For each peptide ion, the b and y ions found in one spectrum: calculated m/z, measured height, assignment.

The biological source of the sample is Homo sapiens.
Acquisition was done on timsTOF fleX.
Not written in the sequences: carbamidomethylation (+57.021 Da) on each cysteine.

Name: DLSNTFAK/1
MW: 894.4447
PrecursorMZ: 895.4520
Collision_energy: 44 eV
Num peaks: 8
316.150 537 b3
365.218 509 y3
531.241 740 b5
580.309 176 y5
667.341 999 y6
678.309 389 b6
749.346 694 b7
780.425 574 y7

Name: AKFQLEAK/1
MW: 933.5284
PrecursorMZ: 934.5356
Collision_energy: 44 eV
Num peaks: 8
460.277 999 y4
475.266 611 b4
588.335 333 y5
588.350 481 b5
717.393 574 b6
735.404 768 y6
788.430 638 b7
863.499 379 y7

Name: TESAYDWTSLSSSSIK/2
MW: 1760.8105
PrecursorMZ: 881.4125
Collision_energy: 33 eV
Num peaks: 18
389.167 669 b4
434.261 844 y4
521.293 515 y5
552.230 556 b5
608.325 824 y6
667.257 896 b6
721.409 402 y7
808.441 474 y8
853.336 999 b7
909.489 834 y9
954.384 587 b8
1041.416 340 b9
1095.568 412 y10
1154.500 381 b10
1210.595 268 y11
1373.658 237 y12
1415.596 618 b13
1531.728 669 y14

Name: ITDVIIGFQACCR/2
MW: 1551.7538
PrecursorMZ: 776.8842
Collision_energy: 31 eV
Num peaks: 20
330.166 233 b3
335.150 33 y2
429.234 475 b4
495.180 206 y3
542.318 824 b5
566.217 370 y4
655.403 493 b6
694.276 380 y5
712.424 157 b7
841.344 348 y6
859.492 104 b8
898.366 999 y7
987.551 85 b9
1011.450 496 y8
1058.588 39 b10
1124.534 321 y9
1218.619 98 b11
1223.602 21 y10
1338.629 119 y11
1378.649 59 b12

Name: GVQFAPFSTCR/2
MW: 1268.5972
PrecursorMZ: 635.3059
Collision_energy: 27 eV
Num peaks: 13
285.156 338 b3
335.150 230 y2
432.224 569 b4
436.197 311 y3
503.261 453 b5
523.229 284 y4
600.314 104 b6
670.298 207 y5
747.382 123 b7
767.350 999 y6
838.388 204 y7
985.456 403 y8
1113.515 273 y9

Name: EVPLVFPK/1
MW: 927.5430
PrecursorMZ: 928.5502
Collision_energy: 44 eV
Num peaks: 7
244.166 999 y2
391.234 619 y3
439.255 107 b4
538.324 749 b5
685.392 630 b6
700.439 654 y6
799.508 606 y7

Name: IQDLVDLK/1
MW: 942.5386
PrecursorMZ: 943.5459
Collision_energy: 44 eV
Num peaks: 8
375.224 999 y3
470.261 372 b4
474.292 531 y4
569.329 288 b5
587.376 62 y5
684.356 418 b6
702.403 277 y6
830.462 339 y7

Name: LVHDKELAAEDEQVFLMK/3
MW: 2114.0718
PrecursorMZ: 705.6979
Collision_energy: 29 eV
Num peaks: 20
391.237 616 y3
453.756 370 b8(2+)
465.246 779 b4
489.274 999 b9(2+)
505.255 402 y8(2+)
538.306 700 y4
553.796 409 b10(2+)
569.776 448 y9(2+)
605.295 460 y10(2+)
637.374 370 y5
675.830 441 b12(2+)
739.860 435 b13(2+)
765.433 551 y6
894.475 253 y7
919.470 525 b16(2+)
951.967 519 y16(2+)
1001.501 208 y17(2+)
1009.502 532 y8
1209.582 266 y10
1280.619 123 y11

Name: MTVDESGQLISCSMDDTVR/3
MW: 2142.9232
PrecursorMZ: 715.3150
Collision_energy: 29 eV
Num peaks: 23
274.187 389 y2
412.184 489 y7(2+)
447.191 315 b4
490.262 426 y4
492.200 505 y8(2+)
535.716 620 y9(2+)
576.233 279 b5
592.258 468 y10(2+)
605.289 999 y5
648.800 673 y11(2+)
663.265 247 b6
720.287 326 b7
736.329 273 y6
784.856 352 y14(2+)
823.361 579 y7
848.345 657 b8
849.377 58 y15(2+)
961.430 694 b9
983.392 110 y8
1070.424 315 y9
1074.514 100 b10
1161.546 326 b11
1183.508 458 y10

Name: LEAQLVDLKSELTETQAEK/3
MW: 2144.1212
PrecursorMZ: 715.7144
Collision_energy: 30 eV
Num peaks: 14
555.314 764 b5
576.299 520 y5
632.325 255 y11(2+)
654.382 449 b6
705.341 907 y6
746.380 469 y13(2+)
785.422 938 b14(2+)
795.915 999 y14(2+)
852.457 357 y15(2+)
882.493 714 b8
916.486 489 y16(2+)
919.473 785 y8
952.005 500 y17(2+)
1010.588 795 b9

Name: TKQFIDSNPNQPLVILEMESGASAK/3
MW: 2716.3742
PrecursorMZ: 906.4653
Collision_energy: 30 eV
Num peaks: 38
218.150 528 y2
305.182 614 y3
376.219 478 y4
433.241 400 y5
511.745 507 y10(2+)
516.261 364 b9(2+)
520.273 500 y6
573.283 542 b10(2+)
617.821 478 y12(2+)
618.361 257 b5
637.312 464 b11(2+)
649.315 492 y7
722.889 578 y14(2+)
733.388 328 b6
742.381 742 b13(2+)
780.356 442 y8
791.915 999 b14(2+)
820.420 392 b7
848.457 706 b15(2+)
892.467 350 y17(2+)
904.999 785 b16(2+)
909.398 143 y9
934.463 143 b8
969.520 564 b17(2+)
1022.482 635 y10
1050.518 314 y20(2+)
1099.562 407 b19(2+)
1135.566 78 y11
1143.078 500 b20(2+)
1145.559 321 b10
1171.589 571 b21(2+)
1207.107 635 b22(2+)
1234.635 207 y12
1250.623 549 b23(2+)
1273.617 371 b11
1308.671 64 y24(2+)
1444.772 228 y14
1582.822 478 b14

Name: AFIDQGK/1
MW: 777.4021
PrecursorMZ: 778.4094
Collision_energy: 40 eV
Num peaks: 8
332.193 999 y3
332.197 540 b3
447.220 349 y4
447.224 356 b4
560.304 520 y5
575.282 267 b5
632.304 390 b6
707.372 588 y6